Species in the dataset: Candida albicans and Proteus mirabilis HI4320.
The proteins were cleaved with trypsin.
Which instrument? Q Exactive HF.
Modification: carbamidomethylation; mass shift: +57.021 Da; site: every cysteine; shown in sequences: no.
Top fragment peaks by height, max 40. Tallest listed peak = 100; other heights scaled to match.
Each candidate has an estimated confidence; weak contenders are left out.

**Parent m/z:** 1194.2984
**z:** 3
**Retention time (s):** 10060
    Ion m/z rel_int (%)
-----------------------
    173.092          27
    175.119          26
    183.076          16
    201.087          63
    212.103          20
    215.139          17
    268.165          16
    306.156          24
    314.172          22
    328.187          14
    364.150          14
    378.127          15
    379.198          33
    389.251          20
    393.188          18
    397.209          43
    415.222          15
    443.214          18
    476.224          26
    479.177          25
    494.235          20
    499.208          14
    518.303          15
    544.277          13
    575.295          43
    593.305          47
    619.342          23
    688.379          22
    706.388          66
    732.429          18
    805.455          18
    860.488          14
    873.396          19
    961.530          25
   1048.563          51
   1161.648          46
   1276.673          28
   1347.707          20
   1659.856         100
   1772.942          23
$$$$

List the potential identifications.
EALTFDDVLLVPAHSTVLPNTADLSTQLTETIR
Posterior probability: 0.99

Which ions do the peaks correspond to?
y15 (1659.856), b2 (201.087), y9 (1048.563), internal PAHSTV (593.305), y10 (1161.648), b4-H2O (397.209), y11 (1276.673), a2 (173.092), y1 (175.119), internal TFDD (479.177), y8 (961.530), internal PAH (306.156), y5 (619.342), y16 (1772.942), b3 (314.172), y12 (1347.707), internal PAHST (494.235), y3 (389.251), internal PN (212.103), b8-H2O (873.396), y6 (732.429), internal PAHS (393.188), internal DDVL (443.214), internal LT (215.139), b2-H2O (183.076), internal VPA (268.165), b4 (415.222), internal FDD (378.127), y7 (860.488), internal TFD (364.150), internal DVL (328.187), b5-H2O (544.277)

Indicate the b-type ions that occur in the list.
b2, b3 and b4.

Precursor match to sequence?
Taking 1194.2963 as the calculated m/z, the error equals +1.7 ppm.